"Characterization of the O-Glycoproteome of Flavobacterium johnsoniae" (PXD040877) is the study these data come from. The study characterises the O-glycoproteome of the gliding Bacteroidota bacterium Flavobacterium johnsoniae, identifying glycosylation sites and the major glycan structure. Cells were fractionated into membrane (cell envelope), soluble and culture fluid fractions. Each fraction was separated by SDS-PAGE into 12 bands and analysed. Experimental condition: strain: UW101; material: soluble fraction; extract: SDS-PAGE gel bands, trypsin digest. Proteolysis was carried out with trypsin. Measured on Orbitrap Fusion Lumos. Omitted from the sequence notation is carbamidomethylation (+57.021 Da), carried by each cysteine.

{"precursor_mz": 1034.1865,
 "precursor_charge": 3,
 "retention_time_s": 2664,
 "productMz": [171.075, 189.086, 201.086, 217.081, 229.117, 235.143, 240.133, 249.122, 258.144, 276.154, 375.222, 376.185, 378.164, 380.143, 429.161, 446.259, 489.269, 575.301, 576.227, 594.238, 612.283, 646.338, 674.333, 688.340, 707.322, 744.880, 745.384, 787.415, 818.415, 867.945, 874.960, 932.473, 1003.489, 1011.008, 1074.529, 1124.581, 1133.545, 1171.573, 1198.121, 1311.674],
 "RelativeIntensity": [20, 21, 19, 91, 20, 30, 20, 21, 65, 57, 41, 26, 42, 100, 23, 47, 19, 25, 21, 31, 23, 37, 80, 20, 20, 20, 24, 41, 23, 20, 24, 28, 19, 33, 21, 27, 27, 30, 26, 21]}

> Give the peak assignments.
y2: 276.154
y3: 375.222
y4: 446.259
y5: 575.301
y6: 646.338
y9: 1003.489
y10: 1074.529
y18²⁺: 1011.008
y23²⁺: 1311.674
b2: 217.081
b3: 380.143
b5: 594.238
b6: 707.322
b20²⁺: 1171.573
y2-H2O: 258.144
b5-H2O: 576.227
a2: 189.086
internal AE: 201.086
internal DL: 229.117
internal DLF: 376.185
internal DYV: 378.164
internal DLFL: 489.269

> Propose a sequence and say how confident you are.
{"TDYVDLFLLHRPSPLMQADEIAEAVEK": 0.99}

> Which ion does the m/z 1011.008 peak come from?
The ion at m/z 1011.008 is y18²⁺, corresponding to the last 18 residues (HRPSPLMQADEIAEAVEK), charge 2+.

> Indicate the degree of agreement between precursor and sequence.
The error is -6.8 ppm, given a calculated m/z of 1034.1935.

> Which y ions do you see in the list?
y2, y3, y4, y5, y6, y9, y10, y18 and y23.